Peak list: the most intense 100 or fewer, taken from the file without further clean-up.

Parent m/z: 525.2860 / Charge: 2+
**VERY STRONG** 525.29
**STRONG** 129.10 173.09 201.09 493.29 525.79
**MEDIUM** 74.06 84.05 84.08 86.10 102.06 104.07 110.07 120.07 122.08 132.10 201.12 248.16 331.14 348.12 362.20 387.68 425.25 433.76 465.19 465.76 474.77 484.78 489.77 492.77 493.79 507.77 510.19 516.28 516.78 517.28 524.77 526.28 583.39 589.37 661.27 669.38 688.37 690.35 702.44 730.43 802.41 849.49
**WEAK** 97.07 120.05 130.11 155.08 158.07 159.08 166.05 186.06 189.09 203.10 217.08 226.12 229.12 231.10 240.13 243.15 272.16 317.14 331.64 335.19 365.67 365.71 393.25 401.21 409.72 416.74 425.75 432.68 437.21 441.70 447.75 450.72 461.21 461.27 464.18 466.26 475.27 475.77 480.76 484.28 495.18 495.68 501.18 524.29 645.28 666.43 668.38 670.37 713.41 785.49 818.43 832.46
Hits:
1) AEM[Oxidation]LKVNKT (99%)
Molecular formula: C44H80N12O15S; Error: -1.2 ppm; Bonds covered: 8 of 8; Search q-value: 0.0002; Protein's organism: Homo sapiens; Measured neutral mass: 1048.557 Da; Stretches of unproven order: none
Annotation:
ion	m/z
prec^2+	525.29
prec-CH4SO^2+	493.29
prec^2+ M+1	525.79
b2	201.09
a2	173.09
imm(L/I)	86.10
prec-NH3^2+	516.78
y7^2+	425.25
imm(K-NH3)	84.08
prec-H2O^2+	516.28
b3	348.12
prec-CH4SO^2+ M+1	493.79
y1-H2O	102.06
y7	849.49
prec-NH3^2+ M+1	517.28
y1	120.07
y8^2+	489.77
b7	802.41
y2	248.16
y5	589.37
b6	688.37
imm(E-H2O)	84.05
imm(T)	74.06
y3	362.20
b8^2+	465.76
b4	461.21
y7^2+ M+1	425.75
y7-CH4SO	785.49
y4	461.27
y7-NH3^2+	416.74
y7-CH4SO^2+	393.25
y7-NH3	832.46
b8^2+ M+1	466.26
y8-H2O^2+	480.76

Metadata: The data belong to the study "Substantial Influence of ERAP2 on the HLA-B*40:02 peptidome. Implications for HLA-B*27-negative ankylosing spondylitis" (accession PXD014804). The sample was obtained from Homo sapiens. Conditions of this sample: strain: HMy2.C1R transfected with HLA-B*40:02; material: B lymphoblastoid cells; extract: HLA class I-bound peptides (W6/32 immunoaffinity, acid elution). Measurement was carried out with no protease digestion. Acquisition: HCD on Q Exactive.